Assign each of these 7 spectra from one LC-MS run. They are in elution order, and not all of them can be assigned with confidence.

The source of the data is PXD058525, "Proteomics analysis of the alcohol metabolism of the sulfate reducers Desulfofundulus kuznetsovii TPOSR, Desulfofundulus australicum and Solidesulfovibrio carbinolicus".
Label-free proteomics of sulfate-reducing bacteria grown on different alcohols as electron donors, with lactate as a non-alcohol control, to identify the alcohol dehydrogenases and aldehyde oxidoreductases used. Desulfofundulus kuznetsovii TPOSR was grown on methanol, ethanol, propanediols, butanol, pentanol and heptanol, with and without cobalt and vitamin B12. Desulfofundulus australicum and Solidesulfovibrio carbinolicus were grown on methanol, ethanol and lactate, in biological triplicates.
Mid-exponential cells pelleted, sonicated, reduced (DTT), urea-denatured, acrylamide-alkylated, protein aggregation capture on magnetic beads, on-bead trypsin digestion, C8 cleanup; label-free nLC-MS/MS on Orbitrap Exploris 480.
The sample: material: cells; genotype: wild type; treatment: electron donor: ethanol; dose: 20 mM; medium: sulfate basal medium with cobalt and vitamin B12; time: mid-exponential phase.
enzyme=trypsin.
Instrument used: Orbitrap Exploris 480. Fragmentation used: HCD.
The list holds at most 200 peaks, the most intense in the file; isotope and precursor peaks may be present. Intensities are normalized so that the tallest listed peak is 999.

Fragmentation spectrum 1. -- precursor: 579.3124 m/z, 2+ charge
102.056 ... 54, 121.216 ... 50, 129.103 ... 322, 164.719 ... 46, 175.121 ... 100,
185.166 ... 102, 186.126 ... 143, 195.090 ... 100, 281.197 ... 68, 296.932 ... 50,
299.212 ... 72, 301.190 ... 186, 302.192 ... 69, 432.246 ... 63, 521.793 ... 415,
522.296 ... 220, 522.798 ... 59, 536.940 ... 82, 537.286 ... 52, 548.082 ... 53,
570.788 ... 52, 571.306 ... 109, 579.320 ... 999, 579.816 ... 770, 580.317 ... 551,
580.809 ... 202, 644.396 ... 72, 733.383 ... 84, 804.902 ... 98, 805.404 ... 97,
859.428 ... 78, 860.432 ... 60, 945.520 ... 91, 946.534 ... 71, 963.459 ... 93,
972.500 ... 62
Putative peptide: GKIDVQSEPGK - 0.90
Fragment annotation: 102.056 immonium E | 129.103 y1-H2O | 186.126 b2 | 281.197 b3-H2O | 299.212 b3 | 301.190 y3 | 302.192 y3 M+1 | 579.320 precursor 2+ | 579.816 precursor 2+ M+1 | 580.317 precursor 2+ M+2 | 859.428 y8 | 860.432 y8 M+1 | 972.500 y9

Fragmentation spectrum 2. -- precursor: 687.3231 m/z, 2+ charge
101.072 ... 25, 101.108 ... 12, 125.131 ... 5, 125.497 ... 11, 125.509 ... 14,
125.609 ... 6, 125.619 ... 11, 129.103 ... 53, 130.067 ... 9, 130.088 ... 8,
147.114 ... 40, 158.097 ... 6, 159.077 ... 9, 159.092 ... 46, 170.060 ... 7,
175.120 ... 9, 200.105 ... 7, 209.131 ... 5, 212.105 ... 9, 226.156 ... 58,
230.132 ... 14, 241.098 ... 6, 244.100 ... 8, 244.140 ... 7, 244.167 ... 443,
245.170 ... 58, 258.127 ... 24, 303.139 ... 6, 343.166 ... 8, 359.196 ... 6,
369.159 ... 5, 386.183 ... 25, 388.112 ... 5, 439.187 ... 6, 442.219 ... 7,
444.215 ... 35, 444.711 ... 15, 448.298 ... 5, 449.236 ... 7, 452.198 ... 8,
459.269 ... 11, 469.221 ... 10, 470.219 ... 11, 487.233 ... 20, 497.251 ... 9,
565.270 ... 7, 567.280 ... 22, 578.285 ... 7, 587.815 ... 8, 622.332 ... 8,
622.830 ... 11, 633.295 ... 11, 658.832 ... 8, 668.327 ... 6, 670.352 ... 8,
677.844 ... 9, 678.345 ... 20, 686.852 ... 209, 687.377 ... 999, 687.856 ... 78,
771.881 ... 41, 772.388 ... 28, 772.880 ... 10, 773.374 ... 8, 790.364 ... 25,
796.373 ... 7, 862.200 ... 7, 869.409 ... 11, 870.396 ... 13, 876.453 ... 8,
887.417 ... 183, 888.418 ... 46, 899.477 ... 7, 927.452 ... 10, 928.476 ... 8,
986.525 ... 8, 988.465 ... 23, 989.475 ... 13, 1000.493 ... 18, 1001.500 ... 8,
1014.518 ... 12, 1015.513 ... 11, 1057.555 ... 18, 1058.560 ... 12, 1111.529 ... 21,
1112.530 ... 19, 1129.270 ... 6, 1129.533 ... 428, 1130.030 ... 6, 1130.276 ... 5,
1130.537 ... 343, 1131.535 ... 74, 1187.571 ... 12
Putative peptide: WAQTPPDEKTNS - 0.99
Fragment annotation: 101.072 immonium Q | 101.108 immonium K | 159.092 immonium W | 230.132 a2 | 258.127 b2 | 369.159 b3-NH3 | 386.183 b3 | 439.187 internal PPDE | 444.215 y8 2+ | 449.236 y4 | 469.221 b4-H2O | 487.233 b4 | 567.280 internal PPDEK | 578.285 y5 | 668.327 internal PPDEKT | 790.364 y7 | 796.373 b7 | 869.409 y8-H2O | 870.396 y8-NH3 | 887.417 y8 | 888.418 y8 M+1 | 988.465 y9 | 989.475 y9 M+1 | 1187.571 y11
Probably co-isolated: EGGPRPGYLSDPK/2 at m/z 686.85, with 147.114 y1 | 244.167 y2 | 359.196 y3 | 497.251 b5 | 876.453 y8 | 1129.533 b11

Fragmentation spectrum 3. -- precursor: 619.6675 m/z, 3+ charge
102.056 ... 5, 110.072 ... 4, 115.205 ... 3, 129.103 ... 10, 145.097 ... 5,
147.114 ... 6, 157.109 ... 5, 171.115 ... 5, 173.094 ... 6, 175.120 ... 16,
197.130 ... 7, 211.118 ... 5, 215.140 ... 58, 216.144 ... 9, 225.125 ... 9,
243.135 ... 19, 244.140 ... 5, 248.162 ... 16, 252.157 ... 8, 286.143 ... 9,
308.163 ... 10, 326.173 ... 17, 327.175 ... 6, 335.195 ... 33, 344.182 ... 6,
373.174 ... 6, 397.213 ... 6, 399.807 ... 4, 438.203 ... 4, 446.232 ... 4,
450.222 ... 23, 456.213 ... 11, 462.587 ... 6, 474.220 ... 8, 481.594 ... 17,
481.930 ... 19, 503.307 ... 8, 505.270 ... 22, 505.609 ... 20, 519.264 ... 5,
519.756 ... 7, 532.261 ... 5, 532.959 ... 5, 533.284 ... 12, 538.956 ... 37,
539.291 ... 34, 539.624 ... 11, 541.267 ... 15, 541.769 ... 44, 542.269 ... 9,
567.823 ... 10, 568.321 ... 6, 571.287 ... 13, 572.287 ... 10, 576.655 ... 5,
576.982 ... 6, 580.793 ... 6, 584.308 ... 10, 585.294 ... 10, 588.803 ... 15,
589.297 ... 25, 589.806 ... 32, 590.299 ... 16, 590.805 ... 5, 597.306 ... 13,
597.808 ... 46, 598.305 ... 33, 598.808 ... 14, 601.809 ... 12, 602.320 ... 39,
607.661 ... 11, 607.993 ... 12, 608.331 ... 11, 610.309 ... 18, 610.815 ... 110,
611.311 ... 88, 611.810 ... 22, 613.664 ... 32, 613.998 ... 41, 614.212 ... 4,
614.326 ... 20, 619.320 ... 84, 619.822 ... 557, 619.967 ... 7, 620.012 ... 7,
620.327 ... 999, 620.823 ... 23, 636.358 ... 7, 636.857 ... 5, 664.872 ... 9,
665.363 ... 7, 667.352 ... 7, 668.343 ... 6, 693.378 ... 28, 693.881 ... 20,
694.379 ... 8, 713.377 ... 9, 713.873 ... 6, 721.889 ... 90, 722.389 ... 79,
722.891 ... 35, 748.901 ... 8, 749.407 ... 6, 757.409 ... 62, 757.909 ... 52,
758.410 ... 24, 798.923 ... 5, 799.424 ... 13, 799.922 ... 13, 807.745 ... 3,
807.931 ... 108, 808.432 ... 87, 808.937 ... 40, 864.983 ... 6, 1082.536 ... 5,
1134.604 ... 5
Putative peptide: ELTAGGGHFAGKLDATRR - 0.99
Fragment annotation: 102.056 a1 | 110.072 immonium H | 145.097 internal TA-CO | 157.109 y1-H2O | 173.094 internal TA | 175.120 y1 | 215.140 a2 | 216.144 a2 M+1 | 225.125 b2-H2O | 243.135 b2 | 244.140 b2 M+1 | 252.157 y4 2+ | 326.173 b3-H2O | 327.175 b3-H2O M+1 | 344.182 b3 | 397.213 b4-H2O | 503.307 y4 | 505.270 y15 3+ | 505.609 y15 3+ M+1 | 538.956 y16 3+ | 539.291 y16 3+ M+1 | 539.624 y16 3+ M+2 | 567.823 y10 2+ | 568.321 y10 2+ M+1 | 576.655 y17 3+ | 613.664 precursor-H2O 3+ | 613.998 precursor-NH3 3+ | 636.358 y11 2+ | 636.857 y11 2+ M+1 | 664.872 y12 2+ | 693.378 y13 2+ | 693.881 y13 2+ M+1 | 694.379 y13 2+ M+2 | 713.377 y14-NH3 2+ | 713.873 y14-NH3 2+ M+1 | 721.889 y14 2+ | 722.389 y14 2+ M+1 | 722.891 y14 2+ M+2 | 748.901 y15-NH3 2+ | 749.407 y15-NH3 2+ M+1 | 757.409 y15 2+ | 757.909 y15 2+ M+1 | 758.410 y15 2+ M+2 | 798.923 y16-H2O 2+ | 799.424 y16-NH3 2+ | 799.922 y16-NH3 2+ M+1 | 807.931 y16 2+ | 808.432 y16 2+ M+1 | 808.937 y16 2+ M+2

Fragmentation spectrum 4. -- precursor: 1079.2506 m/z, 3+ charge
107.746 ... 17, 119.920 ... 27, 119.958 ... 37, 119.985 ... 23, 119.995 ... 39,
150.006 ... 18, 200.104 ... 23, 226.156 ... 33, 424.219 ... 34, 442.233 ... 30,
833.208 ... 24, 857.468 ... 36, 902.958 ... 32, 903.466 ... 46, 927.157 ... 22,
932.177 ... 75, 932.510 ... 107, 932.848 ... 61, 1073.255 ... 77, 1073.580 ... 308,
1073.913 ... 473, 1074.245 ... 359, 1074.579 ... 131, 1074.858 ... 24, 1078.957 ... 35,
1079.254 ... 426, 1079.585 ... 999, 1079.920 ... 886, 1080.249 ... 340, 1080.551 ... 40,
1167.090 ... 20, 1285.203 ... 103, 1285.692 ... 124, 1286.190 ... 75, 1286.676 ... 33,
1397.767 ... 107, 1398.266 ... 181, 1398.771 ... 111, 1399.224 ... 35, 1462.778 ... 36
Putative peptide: QALEPKPAVNAAIKPPRSEPAAPASESGQAPR - 0.60
Fragment annotation: 200.104 b2 | 226.156 internal PK | 424.219 b4-H2O | 442.233 b4 | 902.958 y18 2+ | 903.466 y18 2+ M+1 | 1073.255 precursor-H2O 3+ | 1073.580 precursor-NH3 3+ | 1073.913 precursor-NH3 3+ M+1 | 1074.245 precursor-NH3 3+ M+2 | 1074.579 precursor-NH3 3+ M+3 | 1079.254 precursor 3+ | 1079.585 precursor 3+ M+1 | 1079.920 precursor 3+ M+2 | 1080.249 precursor 3+ M+3 | 1285.203 y26 2+ | 1397.767 y28 2+ | 1398.266 y28 2+ M+1 | 1398.771 y28 2+ M+2

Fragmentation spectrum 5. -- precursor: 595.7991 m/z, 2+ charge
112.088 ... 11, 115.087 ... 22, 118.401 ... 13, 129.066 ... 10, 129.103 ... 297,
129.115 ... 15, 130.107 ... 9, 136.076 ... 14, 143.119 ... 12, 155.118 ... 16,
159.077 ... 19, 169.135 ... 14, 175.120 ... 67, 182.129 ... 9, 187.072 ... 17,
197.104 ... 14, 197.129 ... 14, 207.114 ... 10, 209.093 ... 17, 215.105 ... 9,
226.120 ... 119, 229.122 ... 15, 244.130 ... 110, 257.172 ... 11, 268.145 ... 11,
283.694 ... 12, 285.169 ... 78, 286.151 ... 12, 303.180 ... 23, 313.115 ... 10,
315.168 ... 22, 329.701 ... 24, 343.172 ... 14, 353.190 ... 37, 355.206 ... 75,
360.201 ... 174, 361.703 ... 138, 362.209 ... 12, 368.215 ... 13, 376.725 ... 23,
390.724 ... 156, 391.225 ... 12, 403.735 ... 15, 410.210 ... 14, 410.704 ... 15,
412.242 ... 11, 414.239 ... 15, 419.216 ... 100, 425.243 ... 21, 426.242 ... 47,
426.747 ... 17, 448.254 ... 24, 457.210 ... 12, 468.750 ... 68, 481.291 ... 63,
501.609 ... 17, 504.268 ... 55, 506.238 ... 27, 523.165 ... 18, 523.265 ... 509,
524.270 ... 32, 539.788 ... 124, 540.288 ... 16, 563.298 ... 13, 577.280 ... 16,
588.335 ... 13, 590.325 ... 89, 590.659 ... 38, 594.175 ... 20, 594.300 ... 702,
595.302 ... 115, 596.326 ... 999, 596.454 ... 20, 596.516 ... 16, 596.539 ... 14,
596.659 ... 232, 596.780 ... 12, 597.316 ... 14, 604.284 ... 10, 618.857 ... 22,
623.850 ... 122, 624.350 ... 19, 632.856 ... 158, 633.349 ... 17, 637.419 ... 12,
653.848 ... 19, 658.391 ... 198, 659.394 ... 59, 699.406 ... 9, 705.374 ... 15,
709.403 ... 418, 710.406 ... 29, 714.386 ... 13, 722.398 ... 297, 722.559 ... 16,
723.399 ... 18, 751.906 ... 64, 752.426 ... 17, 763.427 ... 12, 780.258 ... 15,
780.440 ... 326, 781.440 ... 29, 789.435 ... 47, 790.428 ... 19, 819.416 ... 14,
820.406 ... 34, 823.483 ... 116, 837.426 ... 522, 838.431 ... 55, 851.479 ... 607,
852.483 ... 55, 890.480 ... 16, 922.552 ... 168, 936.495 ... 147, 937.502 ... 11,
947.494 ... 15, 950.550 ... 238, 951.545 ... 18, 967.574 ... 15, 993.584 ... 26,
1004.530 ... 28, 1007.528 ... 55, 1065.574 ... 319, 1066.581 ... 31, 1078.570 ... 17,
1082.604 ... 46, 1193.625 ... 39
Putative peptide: ADGGTMPLSVSR - 0.90
Fragment annotation: 112.088 immonium R-NH3 | 129.115 immonium R | 159.077 a2 | 175.120 y1 | 187.072 b2 | 329.701 y6 2+ | 448.254 y4 | 658.391 y6 | 659.394 y6 M+1 | 789.435 y7 | 890.480 y8 | 947.494 y9 | 1004.530 y10
Probably co-isolated: AGRPVLDAAVDKAYGGAR/3 at m/z 596.33, with 129.066 b2 | 285.169 b3 | 303.180 y3 | 360.201 y4 | 481.291 b5 | 523.265 y5 | 594.300 y6 | 709.403 b7 | 722.398 y7 | 780.440 b8 | 837.426 y8 | 851.479 b9 | 936.495 y9 | 950.550 b10 | 1007.528 y10 | 1065.574 b11 | 1078.570 y11

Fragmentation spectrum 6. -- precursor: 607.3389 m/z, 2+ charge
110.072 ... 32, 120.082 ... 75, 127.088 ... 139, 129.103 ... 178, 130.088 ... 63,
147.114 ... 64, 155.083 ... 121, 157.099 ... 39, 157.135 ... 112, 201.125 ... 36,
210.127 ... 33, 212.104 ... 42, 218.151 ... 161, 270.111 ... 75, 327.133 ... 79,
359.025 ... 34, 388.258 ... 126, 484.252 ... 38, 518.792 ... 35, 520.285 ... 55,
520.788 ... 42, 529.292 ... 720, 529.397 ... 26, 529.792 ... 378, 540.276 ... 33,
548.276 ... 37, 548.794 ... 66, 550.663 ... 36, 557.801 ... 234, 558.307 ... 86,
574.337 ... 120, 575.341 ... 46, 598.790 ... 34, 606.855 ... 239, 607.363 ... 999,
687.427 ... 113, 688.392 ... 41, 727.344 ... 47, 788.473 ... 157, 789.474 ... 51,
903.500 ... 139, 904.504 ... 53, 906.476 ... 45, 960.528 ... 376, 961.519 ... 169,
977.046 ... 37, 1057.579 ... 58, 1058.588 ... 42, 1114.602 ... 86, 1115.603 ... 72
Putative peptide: VGPGDTLWGIAK - 0.99
Fragment annotation: 127.088 internal GP-CO | 129.103 a2 | 130.088 y1-NH3 | 147.114 y1 | 155.083 internal GP | 157.099 b2 | 201.125 y2-NH3 | 212.104 internal GPG | 218.151 y2 | 270.111 internal PGD | 327.133 internal GPGD | 388.258 y4 | 520.285 y10-H2O 2+ | 520.788 y10-H2O 2+ M+1 | 529.292 y10 2+ | 529.792 y10 2+ M+1 | 548.794 y11-H2O 2+ | 557.801 y11 2+ | 558.307 y11 2+ M+1 | 574.337 y5 | 575.341 y5 M+1 | 687.427 y6 | 788.473 y7 | 789.474 y7 M+1 | 903.500 y8 | 904.504 y8 M+1 | 960.528 y9 | 1057.579 y10 | 1058.588 y10 M+1 | 1114.602 y11 | 1115.603 y11 M+1

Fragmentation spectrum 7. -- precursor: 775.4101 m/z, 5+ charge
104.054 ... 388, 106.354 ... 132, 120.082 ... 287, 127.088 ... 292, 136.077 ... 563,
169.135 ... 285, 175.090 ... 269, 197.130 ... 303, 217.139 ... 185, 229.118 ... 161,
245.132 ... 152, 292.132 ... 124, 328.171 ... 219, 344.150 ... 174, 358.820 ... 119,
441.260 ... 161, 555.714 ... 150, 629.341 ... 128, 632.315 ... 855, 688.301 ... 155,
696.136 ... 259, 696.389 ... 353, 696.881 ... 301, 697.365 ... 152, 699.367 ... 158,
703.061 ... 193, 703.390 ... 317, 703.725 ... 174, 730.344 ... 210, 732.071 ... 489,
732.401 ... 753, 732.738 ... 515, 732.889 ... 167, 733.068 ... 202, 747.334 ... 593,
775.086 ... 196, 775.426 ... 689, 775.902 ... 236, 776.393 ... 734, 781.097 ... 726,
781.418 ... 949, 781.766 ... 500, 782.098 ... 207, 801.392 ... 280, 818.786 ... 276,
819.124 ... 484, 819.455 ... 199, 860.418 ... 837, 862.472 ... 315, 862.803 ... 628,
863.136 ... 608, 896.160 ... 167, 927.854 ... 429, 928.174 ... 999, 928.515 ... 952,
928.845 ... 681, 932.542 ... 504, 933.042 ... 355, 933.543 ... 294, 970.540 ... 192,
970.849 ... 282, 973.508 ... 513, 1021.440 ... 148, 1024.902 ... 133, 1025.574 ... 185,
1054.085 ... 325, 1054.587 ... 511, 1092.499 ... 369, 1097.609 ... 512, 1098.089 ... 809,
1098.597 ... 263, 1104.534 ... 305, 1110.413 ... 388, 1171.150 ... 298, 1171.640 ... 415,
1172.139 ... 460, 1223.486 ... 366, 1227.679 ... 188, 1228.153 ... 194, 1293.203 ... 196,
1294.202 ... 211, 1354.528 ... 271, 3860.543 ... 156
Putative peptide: AMIDDLAAYGAPVMLFSGGEPLVRKDLTELASHAVSK - 0.90
Fragment annotation: 104.054 immonium M | 120.082 immonium F | 136.077 immonium Y | 175.090 a2 | 292.132 internal AYG | 328.171 internal PVM | 344.150 internal IDD | 699.367 y7 | 703.061 y20 3+ | 703.390 y20 3+ M+1 | 703.725 y20 3+ M+2 | 730.344 b7 | 732.071 y21 3+ | 732.401 y21 3+ M+1 | 732.738 y21 3+ M+2 | 733.068 y21 3+ M+3 | 781.097 y22 3+ | 801.392 b8 | 818.786 y23 3+ | 819.124 y23 3+ M+1 | 819.455 y23 3+ M+2 | 862.472 y24 3+ | 862.803 y24 3+ M+1 | 863.136 y24 3+ M+2 | 927.854 y26 3+ | 932.542 y17 2+ | 933.042 y17 2+ M+1 | 933.543 y17 2+ M+2 | 970.540 y28 3+ | 1024.902 y29 3+ | 1025.574 y19 2+ | 1054.085 y20 2+ | 1054.587 y20 2+ M+1 | 1092.499 b11 | 1097.609 y21 2+ | 1171.150 y22 2+ | 1227.679 y23 2+ | 1293.203 y24 2+